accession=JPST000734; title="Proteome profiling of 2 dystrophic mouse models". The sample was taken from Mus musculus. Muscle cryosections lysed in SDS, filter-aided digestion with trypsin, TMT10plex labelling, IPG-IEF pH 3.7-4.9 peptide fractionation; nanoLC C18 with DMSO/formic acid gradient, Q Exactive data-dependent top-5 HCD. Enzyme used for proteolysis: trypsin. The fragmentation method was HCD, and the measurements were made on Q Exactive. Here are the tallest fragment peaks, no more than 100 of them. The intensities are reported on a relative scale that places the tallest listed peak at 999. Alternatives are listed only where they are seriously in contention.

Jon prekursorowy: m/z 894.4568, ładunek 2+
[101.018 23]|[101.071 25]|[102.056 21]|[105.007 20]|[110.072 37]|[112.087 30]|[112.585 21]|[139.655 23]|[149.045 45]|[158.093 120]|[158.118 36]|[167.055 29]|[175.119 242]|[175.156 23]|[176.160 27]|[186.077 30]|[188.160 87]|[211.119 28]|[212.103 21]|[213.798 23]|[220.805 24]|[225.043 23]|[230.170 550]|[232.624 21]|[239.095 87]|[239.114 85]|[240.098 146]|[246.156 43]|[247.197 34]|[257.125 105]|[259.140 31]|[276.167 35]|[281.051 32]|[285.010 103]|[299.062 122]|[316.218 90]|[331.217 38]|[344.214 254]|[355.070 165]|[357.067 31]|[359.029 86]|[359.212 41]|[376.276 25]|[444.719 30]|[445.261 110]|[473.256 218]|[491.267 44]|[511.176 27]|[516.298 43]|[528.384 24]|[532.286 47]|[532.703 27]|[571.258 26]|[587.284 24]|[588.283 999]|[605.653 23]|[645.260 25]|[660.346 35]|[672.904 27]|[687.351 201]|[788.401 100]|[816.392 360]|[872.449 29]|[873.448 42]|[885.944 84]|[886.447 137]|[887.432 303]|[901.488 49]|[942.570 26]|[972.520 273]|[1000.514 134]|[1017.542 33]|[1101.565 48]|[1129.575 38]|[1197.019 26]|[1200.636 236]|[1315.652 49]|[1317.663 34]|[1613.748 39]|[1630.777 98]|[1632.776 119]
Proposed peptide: (tmt)-NEDVEALQQQQTR
Confidence: firm, 99%
Mods: a TMT 6/10/11-plex tag on the N-terminus
Molecular formula: C70[13C]4H123N22[15N]O28
Calculated mass: 1786.9012 Da
Precursor error: -1.2 ppm
Explained intensity: 68%
Cleavages seen: 11 of 12
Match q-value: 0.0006
Protein: RILP-like protein 1 (Rilpl1, Q9JJC6)
Residues: 188-200
Residues the ladder does not order: none
Assigned peaks: 101.071: immonium Q, 102.056: immonium E, 112.087: immonium R-NH3, 158.093: y1-NH3, 175.119: y1, 230.170: cleaved tag, 257.125: int. QQ, 259.140: y2-NH3, 276.167: y2, 316.218: a1, 344.214: b1, 445.261: a2, 473.256: b2, 532.286: y4, 571.258: b3-NH3, 588.283: b3, 660.346: y5, 687.351: b4, 788.401: y6, 816.392: b5, 885.944: precursor-NH3++, 886.447: precursor-NH3++ 13C, 887.432: b6, 901.488: y7, 972.520: y8, 1000.514: b7, 1101.565: y9, 1200.636: y10, 1315.652: y11